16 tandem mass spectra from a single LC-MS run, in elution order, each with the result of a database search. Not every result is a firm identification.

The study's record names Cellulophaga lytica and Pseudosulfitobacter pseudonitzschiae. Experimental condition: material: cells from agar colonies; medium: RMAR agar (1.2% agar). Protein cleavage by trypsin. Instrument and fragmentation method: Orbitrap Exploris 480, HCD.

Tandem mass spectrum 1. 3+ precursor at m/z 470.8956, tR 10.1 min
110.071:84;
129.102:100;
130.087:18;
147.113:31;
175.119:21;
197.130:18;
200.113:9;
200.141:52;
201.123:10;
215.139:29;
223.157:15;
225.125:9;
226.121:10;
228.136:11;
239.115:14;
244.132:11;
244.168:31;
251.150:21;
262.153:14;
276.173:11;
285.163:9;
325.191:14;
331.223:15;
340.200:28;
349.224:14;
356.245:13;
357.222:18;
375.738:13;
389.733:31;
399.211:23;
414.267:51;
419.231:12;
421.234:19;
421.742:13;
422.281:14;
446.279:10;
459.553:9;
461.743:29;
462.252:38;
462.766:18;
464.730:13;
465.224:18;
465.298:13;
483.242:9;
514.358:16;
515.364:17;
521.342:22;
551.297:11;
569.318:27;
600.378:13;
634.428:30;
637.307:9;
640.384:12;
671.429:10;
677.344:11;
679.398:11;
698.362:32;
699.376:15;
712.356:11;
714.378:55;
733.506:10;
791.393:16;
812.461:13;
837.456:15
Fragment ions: 244.132: y2; 677.344: y5; 791.393: y6; 464.730: y7++; 637.307: y10++; 239.115: b2; 483.242: b4; 226.121: y2-H2O; 465.224: parent-NH3+++; 110.071: imm. H
Plausible peptides:
#1 HTPFHNNYRPQ | 80%

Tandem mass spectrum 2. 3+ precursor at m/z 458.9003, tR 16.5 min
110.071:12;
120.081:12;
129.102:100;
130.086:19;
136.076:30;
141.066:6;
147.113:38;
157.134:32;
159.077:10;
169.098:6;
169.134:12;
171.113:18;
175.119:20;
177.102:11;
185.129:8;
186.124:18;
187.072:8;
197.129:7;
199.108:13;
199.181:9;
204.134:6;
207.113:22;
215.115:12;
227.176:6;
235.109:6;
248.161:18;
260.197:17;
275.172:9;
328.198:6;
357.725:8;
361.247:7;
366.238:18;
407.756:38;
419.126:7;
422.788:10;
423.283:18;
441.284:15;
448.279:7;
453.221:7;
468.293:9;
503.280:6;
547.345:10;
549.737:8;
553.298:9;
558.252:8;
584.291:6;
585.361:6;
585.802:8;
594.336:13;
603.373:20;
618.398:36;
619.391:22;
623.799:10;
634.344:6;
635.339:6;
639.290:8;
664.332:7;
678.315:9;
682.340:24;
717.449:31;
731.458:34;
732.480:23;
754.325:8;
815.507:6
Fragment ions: 147.113: y1; 260.197: y2; 678.315: y5; 623.799: y10++; 186.124: b2; 584.291: b5; 558.252: b9++; 129.102: y1-H2O; 130.086: y1-NH3; 169.098: b2-NH3; 215.115: b4-H2O++; 549.737: b9-NH3++; 453.221: parent-NH3+++; 110.071: imm. H; 120.081: imm. F
Plausible peptides:
#1 KGFNHIC[+71.0371]EDLK | 85%

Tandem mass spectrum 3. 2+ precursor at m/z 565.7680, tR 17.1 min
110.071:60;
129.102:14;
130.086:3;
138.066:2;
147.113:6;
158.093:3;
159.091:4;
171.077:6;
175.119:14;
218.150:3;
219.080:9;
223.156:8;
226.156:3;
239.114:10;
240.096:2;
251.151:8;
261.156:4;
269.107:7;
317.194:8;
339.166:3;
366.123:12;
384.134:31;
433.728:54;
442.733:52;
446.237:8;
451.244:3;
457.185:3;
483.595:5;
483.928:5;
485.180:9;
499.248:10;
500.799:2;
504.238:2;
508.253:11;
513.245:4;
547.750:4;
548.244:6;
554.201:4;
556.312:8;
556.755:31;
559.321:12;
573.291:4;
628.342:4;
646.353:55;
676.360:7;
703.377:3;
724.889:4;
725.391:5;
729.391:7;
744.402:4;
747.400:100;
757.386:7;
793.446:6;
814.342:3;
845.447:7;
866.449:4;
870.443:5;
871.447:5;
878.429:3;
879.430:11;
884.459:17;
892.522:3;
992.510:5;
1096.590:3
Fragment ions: 175.119: y1; 317.194: y3; 446.237: y4; 559.321: y5; 646.353: y6; 747.400: y7; 884.459: y8; 442.733: y8++; 508.253: y9++; 384.134: b3; 485.180: b4; 814.342: b7; 158.093: y1-NH3; 628.342: y6-H2O; 729.391: y7-H2O; 866.449: y8-H2O; 433.728: y8-H2O++; 499.248: y9-H2O++; 366.123: b3-H2O; 554.201: b5-H2O; 219.080: a2; 457.185: a4; 239.114: internal HT; 269.107: internal MH; 110.071: imm. H
Plausible peptides:
#1 DMHTSIEAAR | 99%
Elemental formula: C45H75N15O17S
Explained intensity: 70%
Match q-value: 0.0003

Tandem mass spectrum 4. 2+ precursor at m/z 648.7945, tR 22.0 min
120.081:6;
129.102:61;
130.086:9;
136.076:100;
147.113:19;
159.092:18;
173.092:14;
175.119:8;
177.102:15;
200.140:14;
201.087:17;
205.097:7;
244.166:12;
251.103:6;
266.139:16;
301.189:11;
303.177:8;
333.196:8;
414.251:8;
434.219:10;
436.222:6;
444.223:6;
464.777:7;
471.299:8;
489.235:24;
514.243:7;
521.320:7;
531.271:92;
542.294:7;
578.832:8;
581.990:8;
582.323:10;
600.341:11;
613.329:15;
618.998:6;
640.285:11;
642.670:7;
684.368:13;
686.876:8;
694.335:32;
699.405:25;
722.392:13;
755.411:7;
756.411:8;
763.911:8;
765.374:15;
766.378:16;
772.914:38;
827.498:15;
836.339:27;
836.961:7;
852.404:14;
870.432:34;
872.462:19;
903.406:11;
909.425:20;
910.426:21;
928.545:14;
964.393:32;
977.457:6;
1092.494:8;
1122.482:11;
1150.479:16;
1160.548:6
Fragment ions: 147.113: y1; 333.196: y2; 977.457: y8; 489.235: y8++; 1092.494: y9; 205.097: b2; 836.339: b8; 964.393: b9; 1150.479: b10; 129.102: y1-H2O; 130.086: y1-NH3; 444.223: y3-NH3; 903.406: y7-NH3; 177.102: a2; 1122.482: a10; 640.285: parent-NH3++; 120.081: imm. F; 159.092: imm. W
Plausible peptides:
#1 GFDGMRGDQWK | 99%
Elemental formula: C56H81N17O17S
Explained intensity: 28%
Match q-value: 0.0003

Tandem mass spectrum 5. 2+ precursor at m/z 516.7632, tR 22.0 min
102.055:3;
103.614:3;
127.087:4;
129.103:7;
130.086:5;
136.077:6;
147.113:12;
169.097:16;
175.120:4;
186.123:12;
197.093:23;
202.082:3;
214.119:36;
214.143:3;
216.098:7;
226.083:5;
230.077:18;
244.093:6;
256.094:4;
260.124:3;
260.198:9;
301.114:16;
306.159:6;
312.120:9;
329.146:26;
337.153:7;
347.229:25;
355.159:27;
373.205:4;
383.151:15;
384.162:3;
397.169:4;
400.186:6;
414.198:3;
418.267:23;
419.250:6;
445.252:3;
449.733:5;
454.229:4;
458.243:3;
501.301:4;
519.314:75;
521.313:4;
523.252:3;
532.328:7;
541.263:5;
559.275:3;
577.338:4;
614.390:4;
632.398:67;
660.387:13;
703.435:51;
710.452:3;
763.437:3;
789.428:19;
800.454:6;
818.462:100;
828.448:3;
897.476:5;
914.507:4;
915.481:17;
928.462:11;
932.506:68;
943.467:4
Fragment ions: 175.120: y1; 306.159: y2; 532.328: y4; 660.387: y5; 789.428: y6; 244.093: b2; 226.083: b2-H2O; 216.098: a2; 102.055: imm. E
Plausible peptides:
#1 NEEQLIMR | 90%
Elemental formula: C42H73N13O15S
Explained intensity: 8%
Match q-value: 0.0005

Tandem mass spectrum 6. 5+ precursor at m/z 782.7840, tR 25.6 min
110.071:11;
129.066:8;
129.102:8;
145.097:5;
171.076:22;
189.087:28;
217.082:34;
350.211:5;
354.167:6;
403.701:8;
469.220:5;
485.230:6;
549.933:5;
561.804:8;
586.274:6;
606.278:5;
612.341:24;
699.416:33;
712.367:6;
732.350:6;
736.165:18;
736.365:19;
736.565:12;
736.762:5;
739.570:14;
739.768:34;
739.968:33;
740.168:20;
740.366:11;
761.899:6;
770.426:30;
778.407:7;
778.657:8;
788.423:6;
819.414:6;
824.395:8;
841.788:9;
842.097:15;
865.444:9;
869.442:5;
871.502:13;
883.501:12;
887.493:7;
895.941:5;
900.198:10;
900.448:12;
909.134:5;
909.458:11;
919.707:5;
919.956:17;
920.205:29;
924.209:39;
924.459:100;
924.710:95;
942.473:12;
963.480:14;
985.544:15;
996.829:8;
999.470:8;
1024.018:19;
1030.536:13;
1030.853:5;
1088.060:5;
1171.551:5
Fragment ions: 699.416: y6; 350.211: y6++; 871.502: y8; 985.544: y9; 561.804: y10++; 712.367: y13++; 761.899: y14++; 819.414: y15++; 942.473: y17++; 1024.018: y18++; 1088.060: y19++; 865.444: y23+++; 909.134: y24+++; 963.480: y25+++; 739.570: y32^5; 217.082: b2; 189.087: a2; 469.220: internal PSFH; 606.278: internal PSFHH; 110.071: imm. H; 739.768: y32^5 13C; 739.968: y32^5 13C2; 740.168: y32^5 13C3
Plausible peptides:
#1 TDPSFHHTVYMAPNHKYFVDVAETHNTAPVTNLR | 90%
Elemental formula: C175H257N49O52S
Explained intensity: 35%
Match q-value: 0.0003

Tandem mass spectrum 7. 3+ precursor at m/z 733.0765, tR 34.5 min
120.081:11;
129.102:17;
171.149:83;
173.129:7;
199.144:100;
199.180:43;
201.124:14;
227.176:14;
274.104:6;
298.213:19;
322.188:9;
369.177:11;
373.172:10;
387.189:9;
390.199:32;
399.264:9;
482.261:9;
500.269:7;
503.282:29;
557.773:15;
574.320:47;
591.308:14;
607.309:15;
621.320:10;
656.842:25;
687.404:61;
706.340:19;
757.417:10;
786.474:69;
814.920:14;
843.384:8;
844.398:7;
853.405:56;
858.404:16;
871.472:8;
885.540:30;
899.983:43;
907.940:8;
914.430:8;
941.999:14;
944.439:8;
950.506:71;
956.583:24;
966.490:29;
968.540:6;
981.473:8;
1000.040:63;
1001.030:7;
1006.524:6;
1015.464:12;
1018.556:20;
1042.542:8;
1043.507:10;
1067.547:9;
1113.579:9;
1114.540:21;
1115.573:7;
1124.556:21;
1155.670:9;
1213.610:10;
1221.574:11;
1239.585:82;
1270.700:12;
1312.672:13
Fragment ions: 390.199: y3; 503.282: y4; 574.320: y5; 687.404: y6; 786.474: y7; 885.540: y8; 956.583: y9; 1155.670: y11; 1270.700: y12; 757.417: y14++; 871.472: y16++; 899.983: y17++; 950.506: y18++; 1000.040: y19++; 199.144: b2; 298.213: b3; 399.264: b4; 1042.542: b10; 1113.579: b11; 621.320: b12++; 1312.672: b13; 656.842: b13++; 129.102: y1-H2O; 373.172: y3-NH3; 941.999: y18-NH3++; 171.149: a2; 173.129: internal VT-CO; 201.124: internal VT; 387.189: internal TGLD
Plausible peptides:
#1 VVVTGLDDKDAQAVVLAINEK | 99%
Elemental formula: C96H165N25O33
Explained intensity: 60%
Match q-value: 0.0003

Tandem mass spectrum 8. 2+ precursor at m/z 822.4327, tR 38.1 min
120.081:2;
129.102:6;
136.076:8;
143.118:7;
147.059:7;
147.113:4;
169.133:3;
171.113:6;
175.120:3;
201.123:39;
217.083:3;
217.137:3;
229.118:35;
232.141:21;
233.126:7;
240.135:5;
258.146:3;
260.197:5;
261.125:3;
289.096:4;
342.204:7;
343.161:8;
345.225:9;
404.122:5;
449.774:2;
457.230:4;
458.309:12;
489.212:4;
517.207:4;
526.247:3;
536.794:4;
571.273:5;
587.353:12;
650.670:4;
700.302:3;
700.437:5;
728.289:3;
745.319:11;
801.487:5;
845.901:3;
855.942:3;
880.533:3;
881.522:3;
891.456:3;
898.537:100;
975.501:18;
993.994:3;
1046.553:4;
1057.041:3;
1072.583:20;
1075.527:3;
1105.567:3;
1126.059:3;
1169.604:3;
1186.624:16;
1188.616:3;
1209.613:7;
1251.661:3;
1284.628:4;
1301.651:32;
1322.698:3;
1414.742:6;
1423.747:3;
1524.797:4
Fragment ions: 175.120: y1; 232.141: y2; 345.225: y3; 458.309: y4; 587.353: y5; 700.437: y6; 801.487: y7; 898.537: y8; 449.774: y8++; 1072.583: y9; 536.794: y9++; 1186.624: y10; 1301.651: y11; 1414.742: y12; 229.118: b2; 342.204: b3; 457.230: b4; 571.273: b5; 745.319: b6; 880.533: y8-H2O; 1169.604: y10-NH3; 1284.628: y11-NH3; 728.289: b6-NH3; 201.123: a2; 143.118: internal IG-CO; 171.113: internal IG; 289.096: internal NC[+71.0371]; 343.161: internal IDN; 404.122: internal DNC[+71.0371]; 517.207: internal IDNC[+71.0371]
Plausible peptides:
#1 DIIDNC[+71.0371]PTLELIGR as its M+1 isotope | 90%

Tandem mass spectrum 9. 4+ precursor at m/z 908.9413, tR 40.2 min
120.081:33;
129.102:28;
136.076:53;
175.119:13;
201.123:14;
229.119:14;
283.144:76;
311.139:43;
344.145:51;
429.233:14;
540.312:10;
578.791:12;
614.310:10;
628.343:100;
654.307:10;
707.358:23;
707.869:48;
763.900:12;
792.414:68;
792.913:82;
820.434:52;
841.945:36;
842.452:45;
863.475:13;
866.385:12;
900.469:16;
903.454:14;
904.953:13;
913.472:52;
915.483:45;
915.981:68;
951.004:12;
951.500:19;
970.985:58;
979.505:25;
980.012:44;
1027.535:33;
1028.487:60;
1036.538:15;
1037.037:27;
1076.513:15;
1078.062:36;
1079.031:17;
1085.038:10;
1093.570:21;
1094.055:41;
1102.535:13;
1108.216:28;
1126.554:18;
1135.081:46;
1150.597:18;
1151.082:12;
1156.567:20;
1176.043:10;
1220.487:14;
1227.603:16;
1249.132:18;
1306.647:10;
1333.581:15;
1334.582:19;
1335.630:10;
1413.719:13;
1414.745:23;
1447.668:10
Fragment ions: 175.119: y1; 628.343: y5; 1028.487: y9; 1156.567: y10; 578.791: y10++; 1227.603: y11; 614.310: y11++; 1413.719: y13; 707.358: y13++; 763.900: y14++; 792.414: y15++; 841.945: y16++; 915.483: y17++; 951.004: y18++; 979.505: y19++; 1037.037: y20++; 1094.055: y21++; 1150.597: y22++; 1108.216: y31+++; 311.139: b2; 1220.487: b10; 1333.581: b11; 970.985: y19-NH3++; 1085.038: y21-H2O++; 1306.647: y25-NH3++; 283.144: a2; 201.123: internal SI; 120.081: imm. F; 136.076: imm. Y; 792.913: y15++ 13C; 842.452: y16++ 13C; 915.981: y17++ 13C; 951.500: y18++ 13C; 980.012: y19++ 13C; 1334.582: b11 13C
Plausible peptides:
#1 YFMDDFKGESILNN[+0.9840]GAFVGISVAKGNNDPINER | 65%
#2 YFMDDFKGESILN[+0.9840]NGAFVGISVAKGNNDPINER | 25%
Too few site-determining ions to place the modification firmly.

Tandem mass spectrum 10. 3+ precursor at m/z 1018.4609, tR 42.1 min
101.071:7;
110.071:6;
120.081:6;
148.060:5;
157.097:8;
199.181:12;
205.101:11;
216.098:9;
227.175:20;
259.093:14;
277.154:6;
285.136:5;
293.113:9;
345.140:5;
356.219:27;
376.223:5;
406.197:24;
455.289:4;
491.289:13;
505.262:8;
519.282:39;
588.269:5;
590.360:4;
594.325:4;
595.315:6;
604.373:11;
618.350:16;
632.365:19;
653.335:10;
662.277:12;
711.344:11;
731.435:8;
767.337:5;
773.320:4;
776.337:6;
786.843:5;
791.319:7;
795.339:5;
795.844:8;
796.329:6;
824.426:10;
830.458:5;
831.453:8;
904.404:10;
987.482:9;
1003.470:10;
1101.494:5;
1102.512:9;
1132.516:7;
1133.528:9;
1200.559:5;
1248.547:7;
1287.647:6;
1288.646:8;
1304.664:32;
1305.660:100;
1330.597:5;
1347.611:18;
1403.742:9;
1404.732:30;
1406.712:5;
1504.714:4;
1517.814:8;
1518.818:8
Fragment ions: 148.060: y1; 662.277: y5; 791.319: y6; 904.404: y7; 1003.470: y8; 1132.516: y9; 1347.611: y11; 1248.547: b11; 259.093: y2-H2O; 795.339: b15-H2O++; 795.844: b15-NH3++; 205.101: a2; 345.140: internal SQE; 101.071: imm. Q; 110.071: imm. H; 120.081: imm. F; 1133.528: y9 13C
Plausible peptides:
#1 TMQNLFHDGGFSNTGVSQEVIEHFTEE | 90%
Elemental formula: C132H193N35O47S
Explained intensity: 20%
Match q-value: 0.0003

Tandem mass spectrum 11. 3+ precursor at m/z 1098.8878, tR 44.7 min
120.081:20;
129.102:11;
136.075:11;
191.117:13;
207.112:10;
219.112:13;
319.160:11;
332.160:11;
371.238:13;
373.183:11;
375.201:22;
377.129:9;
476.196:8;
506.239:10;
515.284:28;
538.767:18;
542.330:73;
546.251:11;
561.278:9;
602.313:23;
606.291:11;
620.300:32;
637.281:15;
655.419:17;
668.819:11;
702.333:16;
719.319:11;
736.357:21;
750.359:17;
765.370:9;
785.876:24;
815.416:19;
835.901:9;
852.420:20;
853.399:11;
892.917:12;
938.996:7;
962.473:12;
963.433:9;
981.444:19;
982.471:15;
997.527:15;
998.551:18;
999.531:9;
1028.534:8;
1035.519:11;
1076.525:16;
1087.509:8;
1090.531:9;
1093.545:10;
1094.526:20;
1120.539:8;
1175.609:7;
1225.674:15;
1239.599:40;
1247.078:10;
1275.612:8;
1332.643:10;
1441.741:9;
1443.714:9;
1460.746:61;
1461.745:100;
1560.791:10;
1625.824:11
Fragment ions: 542.330: y5; 655.419: y6; 998.551: y9; 1225.674: y11; 1625.824: y15; 1028.534: y19++; 702.333: b6; 815.416: b7; 962.473: b8; 1076.525: b9; 538.767: b9++; 1239.599: b10; 620.300: b10++; 668.819: b11++; 750.359: b12++; 785.876: b13++; 892.917: b15++; 129.102: y1-H2O; 332.160: internal PYA; 375.201: internal IFN; 120.081: imm. F; 136.075: imm. Y
Plausible peptides:
#1 ALNHEHIFNYPYAVDN[+0.9840]GINLDDILPGLQK | 95%
Elemental formula: C150H224N38O46
Explained intensity: 40%
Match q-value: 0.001

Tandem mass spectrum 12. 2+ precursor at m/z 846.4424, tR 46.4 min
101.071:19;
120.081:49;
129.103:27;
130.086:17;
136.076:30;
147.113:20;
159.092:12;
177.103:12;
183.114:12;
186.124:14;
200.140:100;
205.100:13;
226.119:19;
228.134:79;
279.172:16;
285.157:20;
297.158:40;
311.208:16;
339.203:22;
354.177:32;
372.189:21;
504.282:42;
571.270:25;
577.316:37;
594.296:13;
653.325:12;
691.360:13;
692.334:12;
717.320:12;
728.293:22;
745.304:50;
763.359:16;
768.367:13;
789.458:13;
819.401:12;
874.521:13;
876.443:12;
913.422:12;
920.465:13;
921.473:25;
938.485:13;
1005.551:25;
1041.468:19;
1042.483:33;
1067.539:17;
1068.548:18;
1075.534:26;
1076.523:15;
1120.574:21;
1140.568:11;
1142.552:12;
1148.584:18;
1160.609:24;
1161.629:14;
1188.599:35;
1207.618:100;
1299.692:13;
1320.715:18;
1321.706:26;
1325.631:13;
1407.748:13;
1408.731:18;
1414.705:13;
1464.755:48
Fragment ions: 279.172: y2; 504.282: y5; 874.521: y8; 1005.551: y9; 1120.574: y10; 1207.618: y11; 1320.715: y12; 1407.748: y13; 1464.755: y14; 228.134: b2; 285.157: b3; 372.189: b4; 1075.534: b10; 1188.599: b11; 354.177: b4-H2O; 1325.631: b13-NH3; 200.140: a2; 1160.609: a11; 226.119: internal PGA; 339.203: internal LPGA; 120.081: imm. F
Plausible peptides:
#1 NLGSISDMTRLPGALF | 99%
Elemental formula: C74H122N20O23S
Explained intensity: 48%
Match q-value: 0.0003

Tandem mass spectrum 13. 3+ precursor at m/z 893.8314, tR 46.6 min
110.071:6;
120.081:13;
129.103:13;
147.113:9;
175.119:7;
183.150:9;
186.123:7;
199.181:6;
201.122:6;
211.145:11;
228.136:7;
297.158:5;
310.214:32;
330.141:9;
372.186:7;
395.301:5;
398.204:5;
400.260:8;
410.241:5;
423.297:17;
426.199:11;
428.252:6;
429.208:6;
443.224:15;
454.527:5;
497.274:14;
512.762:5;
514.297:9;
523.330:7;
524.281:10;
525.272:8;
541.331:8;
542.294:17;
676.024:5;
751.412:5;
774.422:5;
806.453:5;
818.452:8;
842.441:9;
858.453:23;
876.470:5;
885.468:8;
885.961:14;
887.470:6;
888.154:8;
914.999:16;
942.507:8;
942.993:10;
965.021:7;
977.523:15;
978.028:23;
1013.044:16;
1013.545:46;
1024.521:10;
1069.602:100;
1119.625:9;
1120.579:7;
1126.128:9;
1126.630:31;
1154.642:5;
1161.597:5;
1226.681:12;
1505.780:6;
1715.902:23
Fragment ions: 147.113: y1; 1505.780: y14; 1715.902: y16; 858.453: y16++; 914.999: y17++; 1069.602: y20++; 1154.642: y22++; 372.186: b4; 443.224: b5; 542.294: b6; 129.103: y1-H2O; 201.122: y2-NH3; 428.252: y4-H2O; 426.199: b5-NH3; 524.281: b6-H2O; 525.272: b6-NH3; 514.297: a6; 888.154: parent-NH3+++; 310.214: internal VPI; 330.141: internal GSNA; 423.297: internal PIVL; 120.081: imm. F
Plausible peptides:
#1 LGSNAVPIVLPIGDEADFRGIVDLAK | 90%
Elemental formula: C121H199N31O37
Explained intensity: 47%
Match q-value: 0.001

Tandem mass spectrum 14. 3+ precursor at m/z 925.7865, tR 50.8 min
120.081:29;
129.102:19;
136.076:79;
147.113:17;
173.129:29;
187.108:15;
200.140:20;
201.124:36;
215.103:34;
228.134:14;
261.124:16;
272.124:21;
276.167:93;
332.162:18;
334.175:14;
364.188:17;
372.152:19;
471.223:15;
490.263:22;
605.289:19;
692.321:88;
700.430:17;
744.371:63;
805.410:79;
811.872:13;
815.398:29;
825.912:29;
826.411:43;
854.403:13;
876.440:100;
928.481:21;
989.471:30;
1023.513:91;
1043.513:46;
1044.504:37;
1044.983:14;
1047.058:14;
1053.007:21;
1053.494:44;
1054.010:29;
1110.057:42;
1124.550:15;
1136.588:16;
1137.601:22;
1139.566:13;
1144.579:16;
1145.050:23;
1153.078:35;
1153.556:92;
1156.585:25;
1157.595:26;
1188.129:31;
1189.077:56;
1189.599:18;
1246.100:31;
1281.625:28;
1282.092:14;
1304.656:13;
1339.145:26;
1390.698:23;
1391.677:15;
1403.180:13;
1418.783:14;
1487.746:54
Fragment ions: 276.167: y2; 490.263: y4; 605.289: y5; 692.321: y6; 805.410: y7; 876.440: y8; 1023.513: y9; 1136.588: y10; 1053.007: y18++; 1153.078: y20++; 215.103: b2; 471.223: b5; 1044.504: y18-NH3++; 187.108: a2; 372.152: internal DANA; 120.081: imm. F; 1137.601: y10 13C
Plausible peptides:
#1 VDANASLQEFLNNSNLFAISDVDTR and a sodium ion in place of a proton (+21.982 Da), position not fixed by the fragments | 40%

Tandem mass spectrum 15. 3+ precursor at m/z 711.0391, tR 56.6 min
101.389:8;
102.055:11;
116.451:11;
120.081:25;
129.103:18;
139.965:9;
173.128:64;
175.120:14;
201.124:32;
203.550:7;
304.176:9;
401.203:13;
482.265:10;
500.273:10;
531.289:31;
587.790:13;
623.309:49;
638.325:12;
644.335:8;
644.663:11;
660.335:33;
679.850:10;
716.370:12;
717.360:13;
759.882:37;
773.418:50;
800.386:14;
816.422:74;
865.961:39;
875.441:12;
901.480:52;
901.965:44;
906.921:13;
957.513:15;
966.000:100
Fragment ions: 175.120: y1; 531.289: y5; 660.335: y6; 773.418: y7; 716.370: y13++; 759.882: y14++; 816.422: y15++; 865.961: y16++; 901.480: y17++; 966.000: y18++; 644.335: y18+++; 201.124: b2; 401.203: b4; 500.273: b5; 587.790: b11++; 623.309: b12++; 679.850: b13++; 482.265: b5-H2O; 173.128: a2; 102.055: imm. E
Plausible peptides:
#1 SIEAVLSHVSEAIIEGLADR with a sodium ion in place of a proton (+21.982 Da) (unlocalised) | 90%

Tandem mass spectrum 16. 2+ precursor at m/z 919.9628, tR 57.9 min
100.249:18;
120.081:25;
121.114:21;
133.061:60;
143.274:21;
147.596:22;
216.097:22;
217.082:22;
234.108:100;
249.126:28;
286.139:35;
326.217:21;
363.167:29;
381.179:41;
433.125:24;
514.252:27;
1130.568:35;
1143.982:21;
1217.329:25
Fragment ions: 133.061: y1; 234.108: y2; 381.179: y3; 286.139: b3; 514.252: b5; 1130.568: b10; 216.097: y2-H2O; 217.082: y2-NH3; 363.167: y3-H2O; 249.126: internal FT; 120.081: imm. F
Plausible peptides:
#1 DGILDIFENLGATVFTN | 90%
Elemental formula: C83H127N19O28
Explained intensity: 71%
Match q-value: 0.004